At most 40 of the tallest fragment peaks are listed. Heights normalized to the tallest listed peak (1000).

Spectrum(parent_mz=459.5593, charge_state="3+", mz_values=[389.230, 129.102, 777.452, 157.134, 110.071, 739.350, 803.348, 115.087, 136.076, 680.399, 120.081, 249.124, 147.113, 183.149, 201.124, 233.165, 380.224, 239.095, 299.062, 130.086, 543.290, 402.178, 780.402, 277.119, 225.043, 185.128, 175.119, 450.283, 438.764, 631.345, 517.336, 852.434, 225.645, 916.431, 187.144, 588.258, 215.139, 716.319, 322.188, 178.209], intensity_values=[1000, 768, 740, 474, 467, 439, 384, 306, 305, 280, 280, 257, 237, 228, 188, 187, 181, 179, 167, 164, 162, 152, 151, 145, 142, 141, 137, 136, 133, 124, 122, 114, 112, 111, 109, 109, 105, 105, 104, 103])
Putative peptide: ALEFISQEM[Oxidation]HR
Confidence: 99%
Competing matches: none close
Theoretical neutral mass: 1375.6554 Da
Precursor error: +0.5 ppm
Share of listed intensity explained: 30%
Peak labels:
imm. H	110.071
imm. F	120.081
a2	157.134
y1	175.119
b2	185.128
y6^2	402.178
y4	588.258
y5	716.319
y6-64	739.350
y6	803.348
y7-64	852.434
y7	916.431

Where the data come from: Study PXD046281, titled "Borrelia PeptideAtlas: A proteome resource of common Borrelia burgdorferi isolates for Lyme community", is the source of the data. Sample species: Borreliella burgdorferi. Sample details: run type: fraction series; strain: B31-5A4; extract: total proteome, high pH reversed-phase fractionation; fraction: fraction 1.